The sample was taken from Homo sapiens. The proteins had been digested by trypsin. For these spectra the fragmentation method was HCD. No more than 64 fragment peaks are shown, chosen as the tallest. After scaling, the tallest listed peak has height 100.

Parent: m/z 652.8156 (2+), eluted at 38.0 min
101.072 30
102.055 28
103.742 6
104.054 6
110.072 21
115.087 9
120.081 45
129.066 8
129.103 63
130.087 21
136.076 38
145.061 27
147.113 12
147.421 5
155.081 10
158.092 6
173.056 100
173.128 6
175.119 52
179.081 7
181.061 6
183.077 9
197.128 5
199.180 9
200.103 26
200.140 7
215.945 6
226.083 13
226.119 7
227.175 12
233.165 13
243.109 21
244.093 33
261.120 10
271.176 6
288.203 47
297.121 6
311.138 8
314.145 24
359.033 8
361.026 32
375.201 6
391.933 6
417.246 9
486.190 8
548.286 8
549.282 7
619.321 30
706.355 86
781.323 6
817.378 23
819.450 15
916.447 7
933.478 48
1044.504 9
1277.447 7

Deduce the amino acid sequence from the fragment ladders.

With m/z 652.8156 and charge 2+, the precursor has a neutral mass of 1303.617 Da.

y series | from C-terminus | start H2O + H+ (19.018):
y1 175.119: +156.101 = R
y2 288.203: +113.084 = L/I
y3 417.246: +129.043 = E
y4 548.286: +131.040 = M
y5 619.321: +71.035 = A
y6 706.355: +87.034 = S
y8 933.478: +227.123 = a gap, perhaps A + R, or L/I + N, or Q + V
Remainder from the last y ion to MH+: 371.15 = unidentified residues

b ions: N-terminus first, starting mass one proton (1.007):
b ion 173.056: +172.049 = a gap, perhaps D + G
b ion 244.093: +71.037 = A
b ion 486.190: +242.097 = a gap, perhaps N + Q

b 244.093 plus y 933.478 differs from the neutral mass plus two protons by 128.06 = Q
b 486.190 plus y 933.478 differs from the neutral mass plus two protons by 114.04 = N
b 486.190 plus y 706.355 differs from the neutral mass plus two protons by 113.09 = L/I

The steps fix [gap 172.049]AQNLSAMELR, where a mass stands for residues that they leave open. Read L as L or I.

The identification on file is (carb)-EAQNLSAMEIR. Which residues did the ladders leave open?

- (carb)-E: calculated 172.048, observed 172.049
The whole peptide comes to 1303.619 Da, against 1303.617 measured.

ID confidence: confident, 99%
Fragment matches: y(1) at 175.119, y(2) at 288.203, y(3) at 417.246, y(4) at 548.286, y(5) at 619.321, y(6) at 706.355, y(8) at 933.478, b(1) at 173.056, b(2) at 244.093, b(4) at 486.190, y(1)-NH3 at 158.092, y(2)-NH3 at 271.176, b(2)-H2O at 226.083, a(1) at 145.061, int. AQ at 200.103, int. QN at 243.109, int. AQN at 314.145, Q immonium at 101.072, E immonium at 102.055, M immonium at 104.054